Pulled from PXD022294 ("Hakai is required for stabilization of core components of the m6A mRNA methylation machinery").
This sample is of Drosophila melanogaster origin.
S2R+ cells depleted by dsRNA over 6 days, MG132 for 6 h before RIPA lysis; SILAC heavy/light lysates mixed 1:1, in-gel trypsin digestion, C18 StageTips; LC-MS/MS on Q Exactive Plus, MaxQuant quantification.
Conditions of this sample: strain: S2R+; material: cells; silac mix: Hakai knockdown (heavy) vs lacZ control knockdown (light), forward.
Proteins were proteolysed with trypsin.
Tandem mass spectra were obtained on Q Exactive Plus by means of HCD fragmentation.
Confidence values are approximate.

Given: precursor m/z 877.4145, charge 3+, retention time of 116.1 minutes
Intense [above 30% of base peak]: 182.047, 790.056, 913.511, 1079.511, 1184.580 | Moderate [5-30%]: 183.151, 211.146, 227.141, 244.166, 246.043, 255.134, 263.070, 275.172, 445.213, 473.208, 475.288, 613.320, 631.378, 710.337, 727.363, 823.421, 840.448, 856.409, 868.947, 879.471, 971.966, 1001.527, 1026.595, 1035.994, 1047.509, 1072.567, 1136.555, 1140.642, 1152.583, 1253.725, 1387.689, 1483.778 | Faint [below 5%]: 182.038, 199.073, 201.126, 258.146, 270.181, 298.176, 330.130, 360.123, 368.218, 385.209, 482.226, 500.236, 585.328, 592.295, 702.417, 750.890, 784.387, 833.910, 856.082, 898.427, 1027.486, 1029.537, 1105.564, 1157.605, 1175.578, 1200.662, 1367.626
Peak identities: 275.172 (y2+); 592.295 (y5+); 1001.527 (y9+); 1072.567 (y10+); 1200.662 (y11+); 833.910 (y15++); 898.427 (y16++); 971.966 (y17++); 1035.994 (y18++); 1079.511 (y19++); 1184.580 (y21++); 790.056 (y21+++); 263.070 (b2+); 360.123 (b3+); 473.208 (b4+); 258.146 (y2-NH3+); 1027.486 (y18-NH3++); 1047.509 (y19-CH4SO++); 1152.583 (y21-CH4SO++); 1175.578 (y21-H2O++); 199.073 (b2-CH4SO+); 445.213 (a4+); 856.082 (prec-CH4SO+++); 298.176 (int. PLS); 856.409 (prec-CH4SO+++ isotope)
Rank 1: DM[+15.9949]PLSQFEGM[+15.9949]FDKAPAQLTSEQK 99%
Mods: oxidation on M2 and oxidation on M10; Monoisotopic mass: 2629.2040 Da; Error: +6.7 ppm; Matched intensity: 42%; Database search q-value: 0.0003; Neutral mass: 2629.222 Da